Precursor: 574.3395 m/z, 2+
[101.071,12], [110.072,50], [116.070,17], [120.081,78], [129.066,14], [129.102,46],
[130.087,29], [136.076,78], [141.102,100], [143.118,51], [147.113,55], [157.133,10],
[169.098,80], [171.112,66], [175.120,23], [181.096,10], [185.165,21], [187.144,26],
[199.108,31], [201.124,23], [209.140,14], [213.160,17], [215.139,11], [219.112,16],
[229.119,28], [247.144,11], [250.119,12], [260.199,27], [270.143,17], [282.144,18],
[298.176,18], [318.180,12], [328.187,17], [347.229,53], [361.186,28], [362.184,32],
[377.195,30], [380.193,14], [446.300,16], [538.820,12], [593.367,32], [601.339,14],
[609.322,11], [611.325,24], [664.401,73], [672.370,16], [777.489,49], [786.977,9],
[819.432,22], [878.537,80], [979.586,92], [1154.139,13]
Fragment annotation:
* 147.113 = y1 +K
* 260.199 = y2 +L
* 347.229 = y3 +S
* 446.300 = y4 +V
* 593.367 = y5 +F
* 664.401 = y6 +A
* 777.489 = y7 +L
* 878.537 = y8 +T
* 979.586 = y9 +T
* 538.820 = y10++ +P
* 169.098 = b2 +AP
* 270.143 = b3 +T
* 129.102 = y1-H2O
* 130.087 = y1-NH3
* 141.102 = a2
* 171.112 = PT-CO internal
* 181.096 = PT-H2O internal
* 187.144 = TL-CO internal
* 199.108 = PT internal
* 201.124 = SL internal
* 215.139 = TL internal
* 219.112 = AF internal
* 247.144 = FV internal
* 318.180 = AFV internal
* 120.081 = imm(F)
ID: APTTLAFVSLK (confident)
Molecular formula: C54H90N12O15 | Calculated mass: 1146.6649 Da | Precursor mass error: -0.4 ppm | Cleavages seen: 10 of 10 | Species: Bacillus subtilis | Order not shown by the fragments: none

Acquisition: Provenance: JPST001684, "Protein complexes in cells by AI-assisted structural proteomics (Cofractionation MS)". The sample is from Bacillus subtilis subsp. subtilis str. 168. Sample conditions: strain: 168. The proteins had been digested by trypsin. Instrument for these spectra: Q Exactive.